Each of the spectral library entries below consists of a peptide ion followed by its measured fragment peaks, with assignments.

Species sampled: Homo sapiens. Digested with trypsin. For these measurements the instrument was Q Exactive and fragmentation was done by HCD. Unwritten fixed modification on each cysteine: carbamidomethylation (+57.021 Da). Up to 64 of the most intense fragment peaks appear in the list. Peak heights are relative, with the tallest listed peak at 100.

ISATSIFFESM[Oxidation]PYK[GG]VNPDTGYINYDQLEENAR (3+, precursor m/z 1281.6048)
424.220 (100) 442.231 (95) [b5-H2O] 1251.564 (75) [y10] 311.136 (61)
602.331 (60) [internal PYK[GG]V] 618.286 (52) [y5] 489.244 (52) [y4] 254.150 (50) [b3-H2O]
329.146 (50) 183.113 (49) [b2-H2O] 859.431 (49) [y7] 974.457 (48) [y8]
716.376 (46) [internal PYK[GG]VN] 201.124 (46) [b2] 503.263 (44) [internal PYK[GG]] 1898.861 (43) [y16 M+1]
242.114 (40) [internal SAT-H2O] 360.200 (40) [y3] 731.370 (37) [y6] 175.119 (35) [y1]
1365.652 (35) [y11 M+1] 120.081 (34) [imm F] 1364.647 (32) [y11] 589.302 (31)
260.125 (30) [internal SAT] 949.935 (30) [y16²⁺ M+1] 136.076 (29) [imm Y] 173.129 (29) [a2]
355.198 (28) [b4-H2O] 1138.526 (28) [y9 M+1] 555.315 (27) [b6-H2O] 537.306 (26)
460.242 (25) [b5] 1137.520 (25) [y9] 246.157 (25) [y2] 284.161 (24)
414.235 (24) 1584.733 (22) [y13] 330.182 (21) [internal SIF-H2O] 314.135 (21) [internal PDT]
1897.859 (20) [y16] 534.221 (20) [internal PDTGY] 1307.621 (20) 571.289 (19)
436.256 (19) 159.077 (19) [internal SA] 373.209 (19) [b4] 506.227 (19) [internal INYD]
456.258 (17) [internal K[GG]VN] 296.198 (17) 406.210 (17) [internal YK[GG]] 213.088 (17) [internal PD]
2012.916 (16) 348.193 (16) [internal SIF] 1686.786 (15) 341.183 (15)
302.408 (15) 949.436 (15) [y16²⁺] 607.308 (14) 293.125 (14)
573.327 (14) [b6] 233.129 (14) 365.219 (14) 389.183 (14)
Estimated probability: 99%

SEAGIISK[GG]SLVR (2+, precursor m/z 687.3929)
916.560 (100) [y7] 217.082 (90) [b2] 803.475 (88) [y6] 345.141 (53) [b4]
189.087 (51) [a2] 175.119 (37) [y1] 327.130 (28) [b4-H2O] 430.231 (27) [a5]
1086.666 (26) [y9] 288.204 (26) 474.305 (25) [y4] 242.150 (22) [internal AGI]
143.118 (20) [internal GI-CO] 288.120 (20) [b3] 716.444 (20) [y5] 159.113 (19)
110.072 (17) 1157.701 (15) [y10] 129.103 (15) 458.225 (14) [b5]
171.113 (14) [internal GI] 274.188 (13) [y2] 219.741 (12) 440.215 (12) [b5-H2O]
147.113 (11) 201.124 (11) [internal IS] 285.145 (11) 458.784 (10) [y7²⁺]
154.050 (10) 171.077 (10) 214.155 (9) 199.181 (9) [internal II-CO]
136.076 (9) 270.109 (9) [b3-H2O] 1029.644 (8) [y8] 120.082 (8)
130.087 (8) 286.104 (8) 212.103 (8) 189.160 (7)
387.272 (7) [y3] 325.188 (7) 308.172 (7) 412.220 (6)
215.140 (6) 126.056 (6) 187.145 (6) 326.172 (6)
260.197 (6) 199.071 (6) [b2-H2O] 317.146 (6) [a4] 413.203 (6)
101.072 (6) 302.244 (5) 427.219 (5) 187.108 (5)
197.129 (5) 327.240 (5) 256.130 (5) 300.120 (5)
898.550 (5) [y7-H2O] 229.118 (5) 258.109 (5) [internal EAG] 227.176 (5) [internal II]
Estimated probability: 99%

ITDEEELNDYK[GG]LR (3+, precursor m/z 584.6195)
187.145 (100) [a2] 922.477 (90) [y6] 217.082 (78) [internal TD] 215.139 (78) [b2]
175.119 (76) [y1] 136.076 (71) [imm Y] 693.407 (67) [y4] 245.077 (64) [internal DE]
288.204 (64) [y2] 808.435 (62) [y5] 530.343 (58) [y3] 142.123 (55)
259.093 (51) [internal EE] 1035.561 (39) [y7] 120.081 (36) 374.121 (35) [internal DEE]
102.056 (32) [imm E] 241.082 (30) [internal EE-H2O] 129.103 (29) 346.125 (28) [internal TDE]
439.268 (28) 110.072 (26) 503.165 (26) [internal DEEE] 197.129 (24) [b2-H2O]
219.008 (24) 467.757 (24) 147.113 (23) 185.165 (22)
173.129 (19) 905.449 (19) [y6-NH3] 260.197 (19) 701.431 (19)
171.077 (19) 370.125 (19) 475.167 (18) [internal TDEE] 189.087 (17) [internal TD-CO]
411.134 (17) 1164.604 (17) [y8] 130.087 (17) 604.210 (16)
251.151 (16) 199.181 (15) 328.114 (15) [internal TDE-H2O] 101.072 (15)
157.134 (15) 228.135 (14) [internal LN] 568.347 (14) 271.140 (14)
129.066 (14) 199.072 (14) [internal TD-H2O] 237.124 (13) 201.124 (12)
123.081 (12) 457.159 (12) 213.160 (12) 143.119 (12)
227.176 (12) 326.172 (12) 717.297 (12) [b6] 141.103 (11)
384.226 (11) 156.077 (11) 356.231 (11) [internal K[GG]L] 181.061 (11)
Estimated probability: 99%